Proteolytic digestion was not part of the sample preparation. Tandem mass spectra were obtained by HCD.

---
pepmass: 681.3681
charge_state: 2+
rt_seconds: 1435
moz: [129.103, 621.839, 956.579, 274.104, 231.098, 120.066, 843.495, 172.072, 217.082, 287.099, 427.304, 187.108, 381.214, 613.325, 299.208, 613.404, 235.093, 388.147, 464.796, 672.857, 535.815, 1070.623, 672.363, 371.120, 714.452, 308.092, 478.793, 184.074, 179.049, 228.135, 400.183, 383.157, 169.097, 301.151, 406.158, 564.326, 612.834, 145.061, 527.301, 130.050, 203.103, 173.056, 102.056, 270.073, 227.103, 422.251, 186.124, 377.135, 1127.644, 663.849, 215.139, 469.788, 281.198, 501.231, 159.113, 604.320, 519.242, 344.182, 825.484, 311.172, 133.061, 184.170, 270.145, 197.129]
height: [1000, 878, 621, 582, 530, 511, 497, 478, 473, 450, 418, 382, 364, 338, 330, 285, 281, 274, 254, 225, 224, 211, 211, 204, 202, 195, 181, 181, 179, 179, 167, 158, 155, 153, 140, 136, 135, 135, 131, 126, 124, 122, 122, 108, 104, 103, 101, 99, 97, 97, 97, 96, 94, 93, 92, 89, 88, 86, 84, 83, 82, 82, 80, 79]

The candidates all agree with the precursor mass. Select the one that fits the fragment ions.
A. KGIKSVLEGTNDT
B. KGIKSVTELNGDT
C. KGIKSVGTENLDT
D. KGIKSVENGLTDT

B, that is, KGIKSVTELNGDT. Matches among the b and y ions: 9 for A, 18 for B, 9 for C and 9 for D.

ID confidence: 99%
Assignments: 120.066 -> y1 | 235.093 -> y2 | 406.158 -> y4 | 519.242 -> y5 | 186.124 -> b2 | 299.208 -> b3 | 427.304 -> b4 | 613.404 -> b6 | 714.452 -> b7 | 843.495 -> b8 | 422.251 -> b8²⁺ | 956.579 -> b9 | 478.793 -> b9²⁺ | 1070.623 -> b10 | 535.815 -> b10²⁺ | 1127.644 -> b11 | 564.326 -> b11²⁺ | 621.839 -> b12²⁺ | 102.056 -> y1-H2O | 217.082 -> y2-H2O | 274.104 -> y3-H2O | 388.147 -> y4-H2O | 501.231 -> y5-H2O | 169.097 -> b2-NH3 | 281.198 -> b3-H2O | 825.484 -> b8-H2O | 469.788 -> b9-H2O²⁺ | 527.301 -> b10-NH3²⁺ | 612.834 -> b12-H2O²⁺ | 613.325 -> b12-NH3²⁺ | 672.363 -> precursor-H2O²⁺ | 672.857 -> precursor-NH3²⁺ | 145.061 -> int(GD-CO) | 159.113 -> int(SV-CO) | 172.072 -> int(NG) | 173.056 -> int(GD) | 187.108 -> int(SV) | 203.103 -> int(TE-CO) | 228.135 -> int(LN) | 231.098 -> int(TE) | 287.099 -> int(NGD) | 344.182 -> int(TEL) | 400.183 -> int(LNGD)